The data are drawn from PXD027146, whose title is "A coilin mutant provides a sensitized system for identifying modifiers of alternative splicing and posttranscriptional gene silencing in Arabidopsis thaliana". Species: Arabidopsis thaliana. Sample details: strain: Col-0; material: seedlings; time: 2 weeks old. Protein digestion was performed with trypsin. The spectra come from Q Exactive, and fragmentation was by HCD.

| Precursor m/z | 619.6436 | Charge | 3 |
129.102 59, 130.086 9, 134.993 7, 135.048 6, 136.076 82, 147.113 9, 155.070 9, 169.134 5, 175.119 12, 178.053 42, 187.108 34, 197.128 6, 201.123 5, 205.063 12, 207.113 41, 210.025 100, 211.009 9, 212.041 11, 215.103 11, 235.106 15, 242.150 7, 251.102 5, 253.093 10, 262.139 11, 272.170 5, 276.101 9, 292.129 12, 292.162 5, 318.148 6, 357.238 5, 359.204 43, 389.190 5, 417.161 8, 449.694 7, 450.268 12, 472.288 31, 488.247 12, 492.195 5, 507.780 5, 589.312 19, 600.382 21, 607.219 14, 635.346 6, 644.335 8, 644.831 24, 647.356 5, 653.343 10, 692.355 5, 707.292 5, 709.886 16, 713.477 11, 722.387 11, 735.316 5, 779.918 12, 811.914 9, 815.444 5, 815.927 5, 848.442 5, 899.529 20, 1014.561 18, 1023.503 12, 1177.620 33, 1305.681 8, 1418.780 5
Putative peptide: YAGM[Oxidation]LQYDGELKLPSR (prob. 0.99)
Mods: oxidation on M4 | Theoretical neutral mass: 1855.9138 Da | Mass error: -2.6 ppm | Intensity explained: 51% | Backbone bonds with an ion: 12 of 15 | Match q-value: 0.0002 | Neutral mass: 1855.909 Da | Stretches of unproven order: Y1-A2, G9-E10, P14-S15
Peak identities: imm Y = 136.076, y1 = 175.119, internal-GM[Oxidation] = 205.063, a2 = 207.113, b2 = 235.106, internal-LQ = 242.150, internal-AGM[Oxidation] = 276.101, b3 = 292.129, internal-GM[Oxidation]L = 318.148, y6++ = 357.238, y3 = 359.204, y8++ = 450.268, y4 = 472.288, b5-CH4SO = 488.247, y9++ = 507.780, y10++ = 589.312, y5 = 600.382, y11-H2O++ = 644.335, y11-NH3++ = 644.831, y11++ = 653.343, y12++ = 709.886, y14-CH4SO++ = 779.918, y14++ = 811.914, y8 = 899.529, y9 = 1014.561, y10 = 1177.620, y11 = 1305.681